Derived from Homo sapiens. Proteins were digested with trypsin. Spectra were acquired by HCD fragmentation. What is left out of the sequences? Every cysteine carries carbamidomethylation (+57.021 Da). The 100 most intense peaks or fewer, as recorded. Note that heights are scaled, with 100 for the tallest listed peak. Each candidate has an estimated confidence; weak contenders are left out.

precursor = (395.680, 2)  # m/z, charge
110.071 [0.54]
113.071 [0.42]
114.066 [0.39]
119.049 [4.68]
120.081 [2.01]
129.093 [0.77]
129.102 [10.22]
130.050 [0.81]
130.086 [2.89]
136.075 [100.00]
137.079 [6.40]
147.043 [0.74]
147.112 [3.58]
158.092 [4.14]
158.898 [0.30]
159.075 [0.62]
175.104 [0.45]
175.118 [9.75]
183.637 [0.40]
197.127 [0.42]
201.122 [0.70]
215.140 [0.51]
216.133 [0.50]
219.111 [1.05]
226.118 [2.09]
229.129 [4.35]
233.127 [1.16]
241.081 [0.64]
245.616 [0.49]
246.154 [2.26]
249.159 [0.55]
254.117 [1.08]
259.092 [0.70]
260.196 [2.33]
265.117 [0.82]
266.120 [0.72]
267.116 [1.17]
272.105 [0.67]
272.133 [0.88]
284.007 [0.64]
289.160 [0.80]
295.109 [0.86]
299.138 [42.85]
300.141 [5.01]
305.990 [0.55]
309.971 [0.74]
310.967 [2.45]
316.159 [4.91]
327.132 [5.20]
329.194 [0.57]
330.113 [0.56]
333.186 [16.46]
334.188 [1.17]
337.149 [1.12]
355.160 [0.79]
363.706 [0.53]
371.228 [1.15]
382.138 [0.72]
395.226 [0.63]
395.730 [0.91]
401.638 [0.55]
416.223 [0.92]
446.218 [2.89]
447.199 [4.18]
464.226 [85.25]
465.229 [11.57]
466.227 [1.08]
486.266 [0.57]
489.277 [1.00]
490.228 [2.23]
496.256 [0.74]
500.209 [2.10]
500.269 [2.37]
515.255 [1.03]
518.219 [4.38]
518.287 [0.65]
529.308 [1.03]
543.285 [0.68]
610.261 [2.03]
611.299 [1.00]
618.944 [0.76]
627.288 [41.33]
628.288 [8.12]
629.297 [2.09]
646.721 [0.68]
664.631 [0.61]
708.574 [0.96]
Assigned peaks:
175.118 y1
246.154 y2
333.186 y3
464.226 y4
627.288 y5
327.132 b2
158.092 y1-17
229.129 y2-17
316.159 y3-17
446.218 y4-18
447.199 y4-17
610.261 y5-17
299.138 a2
159.075 int SA
267.116 int YM-28
295.109 int YM
382.138 int YMS
136.075 Y immonium
137.079 Y immonium+i
300.141 a2+i
334.188 y3+i
465.229 y4+i
628.288 y5+i
629.297 y5+2i
First choice: YYMSAR
Confidence: 0.99
Close rivals: none in contention
Modifications: none
Elemental formula: C35H51N9O10S
Protein's organism: Homo sapiens
Neutral mass: 789.345 Da
Stretches of unproven order: none